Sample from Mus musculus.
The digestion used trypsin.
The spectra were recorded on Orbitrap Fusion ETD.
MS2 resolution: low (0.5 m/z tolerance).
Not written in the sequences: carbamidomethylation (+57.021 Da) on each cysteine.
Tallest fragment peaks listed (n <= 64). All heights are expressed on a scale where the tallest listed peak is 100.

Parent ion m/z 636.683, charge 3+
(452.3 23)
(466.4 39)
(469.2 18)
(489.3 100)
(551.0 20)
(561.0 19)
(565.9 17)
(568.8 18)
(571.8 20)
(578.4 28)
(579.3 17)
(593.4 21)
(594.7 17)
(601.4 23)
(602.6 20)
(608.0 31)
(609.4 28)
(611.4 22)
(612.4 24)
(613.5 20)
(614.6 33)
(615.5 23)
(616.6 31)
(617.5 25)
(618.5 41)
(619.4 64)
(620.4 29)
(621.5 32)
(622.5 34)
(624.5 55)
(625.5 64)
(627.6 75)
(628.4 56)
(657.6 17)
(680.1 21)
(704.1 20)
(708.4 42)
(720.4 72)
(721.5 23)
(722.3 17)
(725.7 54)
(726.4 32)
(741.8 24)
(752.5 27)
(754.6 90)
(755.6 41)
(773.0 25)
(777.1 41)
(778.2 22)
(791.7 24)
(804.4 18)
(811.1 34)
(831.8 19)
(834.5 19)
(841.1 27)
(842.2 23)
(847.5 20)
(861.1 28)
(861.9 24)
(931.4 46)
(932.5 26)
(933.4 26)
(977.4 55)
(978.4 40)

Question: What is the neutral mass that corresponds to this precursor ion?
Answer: First m/z − 1.00728, then × 3: 1907.027 Da.

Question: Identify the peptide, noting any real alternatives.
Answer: LNKIPDHIPQYTAELR
Probability correct: 0.99
Alternatives: -

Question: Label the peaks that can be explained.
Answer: 489.3 y8^2, 720.4 y12^2, 977.4 y8, 931.4 b8, 777.1 y13^2, 978.4 y8 iso1, 466.4 b8^2, 811.1 b14^2, 614.6 y10^2, 752.5 y6, 841.1 y14^2, 932.5 b8 iso1, 452.3 b4-17, 469.2 b4